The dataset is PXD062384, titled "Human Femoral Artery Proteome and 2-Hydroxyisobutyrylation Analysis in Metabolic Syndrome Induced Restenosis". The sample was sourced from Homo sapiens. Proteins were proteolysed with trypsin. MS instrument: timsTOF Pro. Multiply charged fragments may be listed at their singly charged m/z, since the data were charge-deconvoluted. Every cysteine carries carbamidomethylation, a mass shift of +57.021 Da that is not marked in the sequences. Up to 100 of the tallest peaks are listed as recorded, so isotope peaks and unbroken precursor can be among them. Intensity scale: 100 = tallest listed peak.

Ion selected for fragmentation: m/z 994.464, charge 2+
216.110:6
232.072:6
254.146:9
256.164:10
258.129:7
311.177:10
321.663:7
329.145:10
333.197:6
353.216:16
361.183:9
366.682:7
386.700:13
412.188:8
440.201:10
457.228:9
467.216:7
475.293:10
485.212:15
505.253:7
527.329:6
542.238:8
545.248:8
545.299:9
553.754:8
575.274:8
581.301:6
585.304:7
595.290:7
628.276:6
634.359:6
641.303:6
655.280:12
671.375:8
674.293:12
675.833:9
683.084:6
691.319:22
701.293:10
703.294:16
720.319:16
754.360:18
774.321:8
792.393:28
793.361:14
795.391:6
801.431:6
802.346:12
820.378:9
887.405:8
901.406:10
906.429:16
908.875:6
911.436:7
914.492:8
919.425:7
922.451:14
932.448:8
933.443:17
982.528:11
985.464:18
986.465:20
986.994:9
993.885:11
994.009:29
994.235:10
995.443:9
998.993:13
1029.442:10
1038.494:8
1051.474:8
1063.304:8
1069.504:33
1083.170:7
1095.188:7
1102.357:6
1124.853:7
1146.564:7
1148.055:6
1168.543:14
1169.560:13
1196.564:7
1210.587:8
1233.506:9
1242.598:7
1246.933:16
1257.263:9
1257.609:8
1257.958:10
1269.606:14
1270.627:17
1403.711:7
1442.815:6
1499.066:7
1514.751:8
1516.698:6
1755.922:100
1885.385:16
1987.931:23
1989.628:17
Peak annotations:
467.216 → y3
792.393 → y6
906.429 → y7
1069.504 → y8
1168.543 → y9
1269.606 → y10
361.183 → b3
820.378 → b7
919.425 → b8
1051.474 → y8-H2O
701.293 → b6-H2O
802.346 → b7-H2O
901.406 → b8-H2O
333.197 → a3
985.464 → p-H2O++
Possible peptides: {"FNVDGWTVYNPVEEYR": 0.90}
Mods: none | Molecular formula: C92H126N22O28 | Intensity explained: 18% | Bond coverage: 7 of 15 | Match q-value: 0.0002 | Protein: Myotubularin (MTM1, Q13496) | Location: 159-174 | Taxon: Homo sapiens | Observed mass: 1986.913 Da | Order taken from the database: F1-V3, D4-W6, P11-E13, E14-R16